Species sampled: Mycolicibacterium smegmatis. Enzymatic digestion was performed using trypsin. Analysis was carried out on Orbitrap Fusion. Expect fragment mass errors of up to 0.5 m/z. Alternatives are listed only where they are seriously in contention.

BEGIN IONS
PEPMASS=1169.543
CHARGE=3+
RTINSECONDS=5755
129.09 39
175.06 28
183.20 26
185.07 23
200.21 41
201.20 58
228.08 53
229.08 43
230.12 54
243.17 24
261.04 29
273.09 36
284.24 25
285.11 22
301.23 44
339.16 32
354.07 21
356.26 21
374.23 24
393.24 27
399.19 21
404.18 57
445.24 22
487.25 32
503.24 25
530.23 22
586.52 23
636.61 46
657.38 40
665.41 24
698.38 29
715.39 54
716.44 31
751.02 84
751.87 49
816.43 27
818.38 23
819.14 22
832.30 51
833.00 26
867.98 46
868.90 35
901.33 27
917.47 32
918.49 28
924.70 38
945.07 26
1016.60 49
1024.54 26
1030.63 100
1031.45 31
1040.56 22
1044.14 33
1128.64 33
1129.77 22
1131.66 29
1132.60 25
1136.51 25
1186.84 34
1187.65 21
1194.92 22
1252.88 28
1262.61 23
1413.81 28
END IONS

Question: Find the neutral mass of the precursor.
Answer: 3505.607 Da [(m/z − 1.00728) × 3].

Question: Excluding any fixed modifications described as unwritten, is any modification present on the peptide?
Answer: None.

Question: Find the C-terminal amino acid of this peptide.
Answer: Arginine (R)

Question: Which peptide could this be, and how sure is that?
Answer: {"HYAMTAPDHFTVEYAINPWMDVTTPVDTQR": "99%"}

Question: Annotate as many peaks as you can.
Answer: y1 175.06 | a2 273.09 | b2 301.23 | b3-H2O 354.07 | y3 404.18 | b4 503.24 | b10²⁺ 586.52 | b6-H2O 657.38 | y6-NH3 698.38 | y6 715.39 | y6 isotope 716.44 | b13²⁺ 751.02 | y7 816.43 | b14²⁺ 832.30 | b15²⁺ 867.98 | y8 917.47 | b16²⁺ 924.70 | y24³⁺ 945.07 | y9 1016.60 | b9 1024.54 | y10 1131.66 | y10 isotope 1132.60 | y11 1262.61

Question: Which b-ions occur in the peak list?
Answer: b2, b4, b9, b10, b13, b14, b15 and b16.

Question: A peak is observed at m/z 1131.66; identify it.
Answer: The ion y10 gives the peak at m/z 1131.66; it corresponds to the last 10 residues (DVTTPVDTQR), charge 1+.

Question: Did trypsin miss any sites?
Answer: There are none.